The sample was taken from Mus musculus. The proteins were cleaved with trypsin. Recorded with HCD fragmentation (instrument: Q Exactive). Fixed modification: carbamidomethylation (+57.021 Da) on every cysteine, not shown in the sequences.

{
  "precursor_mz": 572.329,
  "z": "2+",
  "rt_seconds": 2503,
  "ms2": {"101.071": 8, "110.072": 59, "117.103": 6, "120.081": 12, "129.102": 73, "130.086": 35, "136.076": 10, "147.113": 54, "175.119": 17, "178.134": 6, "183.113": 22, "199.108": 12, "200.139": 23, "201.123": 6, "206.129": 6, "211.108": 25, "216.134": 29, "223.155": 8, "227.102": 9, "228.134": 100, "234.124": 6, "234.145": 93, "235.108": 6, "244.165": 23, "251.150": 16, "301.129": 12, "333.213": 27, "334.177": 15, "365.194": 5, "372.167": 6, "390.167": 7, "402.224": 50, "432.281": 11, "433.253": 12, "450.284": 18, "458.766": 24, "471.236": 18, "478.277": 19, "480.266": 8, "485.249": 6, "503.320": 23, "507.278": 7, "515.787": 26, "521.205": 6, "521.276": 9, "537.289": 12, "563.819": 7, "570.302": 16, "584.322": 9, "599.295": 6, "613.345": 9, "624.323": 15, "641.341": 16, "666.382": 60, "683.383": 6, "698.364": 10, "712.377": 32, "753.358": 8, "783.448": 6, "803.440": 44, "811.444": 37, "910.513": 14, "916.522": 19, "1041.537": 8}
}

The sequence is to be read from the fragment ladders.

Precursor: m/z 572.329; charge: 2+; neutral mass: 1142.643 Da.

y series from the C-terminal end, starting value H2O + H+ (19.018):
y1 147.113: +128.095 = K
y2 234.145: +87.032 = S
y3 333.213: +99.068 = V
y4 432.281: +99.068 = V
y5 503.320: +71.039 = A
y6 666.382: +163.062 = Y
y7 803.440: +137.058 = H
y8 916.522: +113.082 = L/I
Final y -> MH+: 227.13 = a gap consistent with A + R, or L/I + N, or Q + V

In the b series, reading runs from the N-terminus and begins at a proton (1.007):
b2 228.134: +227.127 = a gap consistent with A + R, or L/I + N, or Q + V
b4 478.277: +250.143 = a gap consistent with H + L/I
b5 641.341: +163.064 = Y
b6 712.377: +71.036 = A
b7 811.444: +99.067 = V
b8 910.513: +99.069 = V
The gap from the last b ion to the whole peptide (MH+, less water) is 215.13, which corresponds to a gap consistent with K + S

The steps fix <gap 227.127>LHYAVVSK, where a mass stands for residues that they leave open. Each L may be isoleucine.

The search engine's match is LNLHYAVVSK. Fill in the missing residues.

LN weighs 227.127, for the gap of 227.127.
Total: 1142.645 Da calculated, 1142.643 Da from the precursor.

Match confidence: 99%
Ion assignments: 228.134 b2+, 234.145 y2+, 129.102 y1-H2O+, 666.382 y6+, 110.072 H immonium, 147.113 y1+, 402.224 y7++, 803.440 y7+, 811.444 b7+, 130.086 y1-NH3+, 712.377 b6+, 216.134 y2-H2O+, 333.213 y3+, 515.787 y9++, 211.108 b2-NH3+, 458.766 y8++, 200.139 a2+, 503.320 y5+, 916.522 y8+, 478.277 b4+, 450.284 a4+, 471.236 int. HYAV, 251.150 int. LH, 641.341 b5+, 334.177 int. YAV, 910.513 b8+, 301.129 int. HY, 432.281 y4+, 136.076 Y immonium, 613.345 a5+, 223.155 int. LH-CO, 563.819 precursor-NH3++, 507.278 y9-NH3++, 485.249 int. LHYA, 783.448 a7+, 372.167 int. HYA, 235.108 int. YA, 365.194 int. NLH